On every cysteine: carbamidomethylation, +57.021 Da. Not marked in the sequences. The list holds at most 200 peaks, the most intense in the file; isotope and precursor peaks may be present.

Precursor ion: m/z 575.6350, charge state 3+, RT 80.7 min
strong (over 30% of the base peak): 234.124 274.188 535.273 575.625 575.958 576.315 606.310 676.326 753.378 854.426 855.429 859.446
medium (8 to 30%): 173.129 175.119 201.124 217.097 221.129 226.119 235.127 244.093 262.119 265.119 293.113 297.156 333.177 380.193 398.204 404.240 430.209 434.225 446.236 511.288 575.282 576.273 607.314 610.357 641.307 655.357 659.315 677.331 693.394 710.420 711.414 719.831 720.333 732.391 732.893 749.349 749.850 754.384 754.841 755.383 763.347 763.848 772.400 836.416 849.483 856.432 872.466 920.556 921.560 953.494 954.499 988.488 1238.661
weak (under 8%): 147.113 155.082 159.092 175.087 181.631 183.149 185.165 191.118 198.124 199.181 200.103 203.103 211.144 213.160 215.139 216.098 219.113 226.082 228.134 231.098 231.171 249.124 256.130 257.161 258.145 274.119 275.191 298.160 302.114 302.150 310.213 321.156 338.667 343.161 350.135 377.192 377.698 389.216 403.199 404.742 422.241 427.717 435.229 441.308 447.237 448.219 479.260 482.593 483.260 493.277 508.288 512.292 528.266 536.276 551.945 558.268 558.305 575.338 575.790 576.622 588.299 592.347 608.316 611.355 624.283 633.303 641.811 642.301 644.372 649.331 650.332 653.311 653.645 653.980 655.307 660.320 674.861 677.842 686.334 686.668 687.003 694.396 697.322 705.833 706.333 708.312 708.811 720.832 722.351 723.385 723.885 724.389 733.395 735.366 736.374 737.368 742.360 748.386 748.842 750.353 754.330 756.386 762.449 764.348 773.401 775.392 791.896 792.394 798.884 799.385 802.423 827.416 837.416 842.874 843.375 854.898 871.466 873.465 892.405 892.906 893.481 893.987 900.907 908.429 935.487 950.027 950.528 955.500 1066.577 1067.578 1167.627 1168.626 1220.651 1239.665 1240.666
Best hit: NFPQATLVTFATTGEK - 99%
Mods: none
Elemental formula: C78H121N19O25
Monoisotopic mass: 1723.8781 Da
Matched intensity: 44%
Measured neutral mass: 1723.883 Da
Residues the ladder does not order: N1-F2, P3-Q4, G14-E15
Ions assigned: y1 147.113; internal VT-CO 173.129; internal LV-CO 185.165; internal FA-CO 191.118; internal PQ-CO 198.124; internal QA 200.103; internal VT 201.124; internal TT 203.103; internal LV 213.160; internal TL 215.139; internal FA 219.113; internal TF-CO 221.129; internal PQ 226.119; a2 234.124; a2 isotope 235.127; internal TF 249.124; y2-H2O 258.145; b2 262.119; internal PQA 297.156; internal PQA isotope 298.160; y3 333.177; y7 2+ 377.192; internal PQAT 398.204; y8 2+ 427.717; y4 434.225; y4 isotope 435.229; internal PQATL 511.288; internal PQATL isotope 512.292; y5 535.273; y5 isotope 536.276; b5 558.268; y6-H2O 588.299; y6 606.310; y6 isotope 607.314; y6 2nd isotope 608.316; internal PQATLV 610.357; internal PQATLV isotope 611.355; b6-H2O 641.307; b6 659.315; b6 isotope 660.320; y13-H2O 2+ 674.861; y14-H2O 2+ 723.385; y14-NH3 2+ 723.885; y14-NH3 2+ isotope 724.389; y14 2+ 732.391; y14 2+ isotope 732.893; y14 2+ 2nd isotope 733.395; y7-H2O 735.366; y7 753.378; y7 isotope 754.384; y7 2nd isotope 755.383; y7 3rd isotope 756.386; b7 772.400; b7 isotope 773.401; y8-H2O 836.416; y8-H2O isotope 837.416; y8 854.426; y8 isotope 855.429; y8 2nd isotope 856.432; b8 871.466; y9-H2O 935.487; y9 953.494; y9 isotope 954.499; y9 2nd isotope 955.500; y10 1066.577; y10 isotope 1067.578; y11 1167.627; y11 isotope 1168.626; y12-H2O 1220.651; y12 1238.661; y12 isotope 1239.665; y12 2nd isotope 1240.666
Further peaks fit a co-eluting peptide: YEGFFGLYR, charge 2, m/z 576.28; its peaks: y1 175.119; b2 293.113; b3 350.135; y4 508.288; y5 655.357; y6 802.423; y7 859.446; y8 988.488

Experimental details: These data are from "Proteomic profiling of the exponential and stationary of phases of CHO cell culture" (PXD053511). The analysed material came from Cricetulus griseus. Sample conditions: strain: CHO-K1GS (non-antibody producing); material: cell pellet; medium: CD FortiCHO with 4 mM L-glutamine; treatment: cycloheximide before harvest; dose: 100 µg/ml for 5 min; time: 96 h (exponential phase). Enzyme: trypsin. MS2 spectra: HCD, acquired on Orbitrap Eclipse.